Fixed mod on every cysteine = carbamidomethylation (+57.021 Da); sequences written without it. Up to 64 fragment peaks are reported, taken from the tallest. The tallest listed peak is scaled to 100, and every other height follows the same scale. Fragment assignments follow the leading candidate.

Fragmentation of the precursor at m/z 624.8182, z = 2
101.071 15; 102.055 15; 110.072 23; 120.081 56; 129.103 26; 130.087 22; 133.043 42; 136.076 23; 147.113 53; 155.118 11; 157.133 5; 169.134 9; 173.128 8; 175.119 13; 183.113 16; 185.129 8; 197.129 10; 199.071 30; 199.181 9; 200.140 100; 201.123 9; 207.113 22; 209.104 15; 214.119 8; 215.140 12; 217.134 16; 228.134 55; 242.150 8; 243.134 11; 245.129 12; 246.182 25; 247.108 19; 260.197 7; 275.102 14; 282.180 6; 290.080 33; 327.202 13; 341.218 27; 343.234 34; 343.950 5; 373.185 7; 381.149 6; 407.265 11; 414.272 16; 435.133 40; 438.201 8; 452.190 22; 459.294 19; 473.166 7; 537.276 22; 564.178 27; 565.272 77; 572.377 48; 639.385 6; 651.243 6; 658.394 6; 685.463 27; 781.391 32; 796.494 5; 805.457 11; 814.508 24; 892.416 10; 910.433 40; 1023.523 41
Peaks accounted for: 101.071 imm Q | 102.055 imm E | 129.103 y(1)-H2O | 130.087 y(1)-NH3 | 133.043 imm C(cam) | 136.076 imm Y | 147.113 y(1) | 246.182 y(2) | 247.108 a(2) | 275.102 b(2) | 327.202 int(LNV) | 341.218 int(ILN) | 343.234 y(6)^2 | 435.133 b(3) | 459.294 y(4) | 564.178 b(4) | 572.377 y(5) | 685.463 y(6) | 796.494 y(7)-H2O | 814.508 y(7)
Proposed sequence: (pyro)-QYCEILNVVK
Reliability: 99%
Chemical formula: C56H89N13O17S
Calculated mass: 1247.6220 Da
Intensity explained: 38%
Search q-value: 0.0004
From protein: Major vault protein, putative (Tb10.70.5840, Q38C44)
Residues: 297-306
Neutral mass: 1247.622 Da
Order not fixed by the main ion series: Q1-Y2, N7-V8

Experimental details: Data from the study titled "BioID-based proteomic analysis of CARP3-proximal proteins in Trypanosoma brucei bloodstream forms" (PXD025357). The material is from Trypanosoma brucei. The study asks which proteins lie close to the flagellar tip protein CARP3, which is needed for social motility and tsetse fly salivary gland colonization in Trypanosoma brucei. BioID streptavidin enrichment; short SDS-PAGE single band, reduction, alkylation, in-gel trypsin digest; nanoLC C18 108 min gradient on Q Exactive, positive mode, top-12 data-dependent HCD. Sample details: material: cells; time: bloodstream form. Proteins were cut into peptides with trypsin. Which instrument? Q Exactive. Processing: isotope clusters collapsed and converted to charge 1; other peaks left as measured.